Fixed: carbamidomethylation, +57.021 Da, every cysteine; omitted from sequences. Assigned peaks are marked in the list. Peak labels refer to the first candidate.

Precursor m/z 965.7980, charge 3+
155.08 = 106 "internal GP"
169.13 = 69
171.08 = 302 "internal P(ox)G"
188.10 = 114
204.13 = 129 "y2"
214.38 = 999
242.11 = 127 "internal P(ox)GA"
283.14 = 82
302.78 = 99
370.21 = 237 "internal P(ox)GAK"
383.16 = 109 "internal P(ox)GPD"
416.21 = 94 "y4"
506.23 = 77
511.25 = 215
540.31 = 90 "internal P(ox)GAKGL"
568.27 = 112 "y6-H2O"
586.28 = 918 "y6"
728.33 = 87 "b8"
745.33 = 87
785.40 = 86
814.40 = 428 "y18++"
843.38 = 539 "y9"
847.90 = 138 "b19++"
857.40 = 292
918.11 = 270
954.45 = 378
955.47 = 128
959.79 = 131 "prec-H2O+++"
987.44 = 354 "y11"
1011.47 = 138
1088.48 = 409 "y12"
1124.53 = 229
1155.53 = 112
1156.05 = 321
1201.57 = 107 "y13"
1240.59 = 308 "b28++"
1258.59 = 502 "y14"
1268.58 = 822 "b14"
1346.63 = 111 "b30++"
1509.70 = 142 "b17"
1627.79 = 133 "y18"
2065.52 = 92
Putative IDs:
#1 GSP(ox)GEAGRP(ox)GEAGLP(ox)GAKGLTGSP(ox)GSP(ox)GPDGK (unlikely)
Observed mass: 2894.372 Da

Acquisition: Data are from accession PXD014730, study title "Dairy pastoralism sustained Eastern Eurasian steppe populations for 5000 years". The origin of the sample is Homo sapiens. Experimental condition: material: dental calculus; extract: demineralized, SP3 protein extraction. For digestion, trypsin was used. Acquisition was done on Q Exactive.